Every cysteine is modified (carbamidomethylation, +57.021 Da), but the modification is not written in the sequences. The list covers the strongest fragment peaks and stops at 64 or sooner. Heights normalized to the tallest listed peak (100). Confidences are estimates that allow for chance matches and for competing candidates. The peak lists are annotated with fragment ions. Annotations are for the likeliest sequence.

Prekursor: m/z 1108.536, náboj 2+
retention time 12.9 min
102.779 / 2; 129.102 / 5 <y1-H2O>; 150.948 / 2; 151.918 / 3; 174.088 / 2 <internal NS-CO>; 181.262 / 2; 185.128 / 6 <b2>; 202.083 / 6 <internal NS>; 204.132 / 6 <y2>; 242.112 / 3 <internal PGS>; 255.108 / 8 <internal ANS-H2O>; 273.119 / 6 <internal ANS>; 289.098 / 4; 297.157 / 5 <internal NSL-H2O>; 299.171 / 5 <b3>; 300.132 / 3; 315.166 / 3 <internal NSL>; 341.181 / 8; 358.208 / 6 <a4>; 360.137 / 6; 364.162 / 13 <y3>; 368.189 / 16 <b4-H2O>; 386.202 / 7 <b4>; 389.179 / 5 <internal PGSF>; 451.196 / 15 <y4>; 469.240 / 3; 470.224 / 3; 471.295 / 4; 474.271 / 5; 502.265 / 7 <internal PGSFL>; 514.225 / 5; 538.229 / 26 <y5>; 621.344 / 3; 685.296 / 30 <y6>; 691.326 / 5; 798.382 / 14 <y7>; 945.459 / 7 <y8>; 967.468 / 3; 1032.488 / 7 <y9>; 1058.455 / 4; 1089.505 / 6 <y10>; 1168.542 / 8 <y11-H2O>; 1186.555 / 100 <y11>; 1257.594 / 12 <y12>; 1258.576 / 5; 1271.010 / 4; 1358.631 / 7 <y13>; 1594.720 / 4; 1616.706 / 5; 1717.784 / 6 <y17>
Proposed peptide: IANSLTGSNTAPGSFLFSSCGK (almost certain)
Mods: only the fixed ones
Chemical formula: C95H150N26O33S
Monoisotopic mass: 2215.0579 Da
Bond coverage: 16 of 21
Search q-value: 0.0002
Observed mass: 2215.057 Da
Order taken from the database: I1-A2, T6-N9, G21-K22

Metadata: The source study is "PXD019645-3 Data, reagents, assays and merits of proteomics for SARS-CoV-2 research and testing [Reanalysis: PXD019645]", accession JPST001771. Conditions of this sample: material: cells. The protease used was trypsin. The experiment used Orbitrap Fusion Lumos as its mass spectrometer.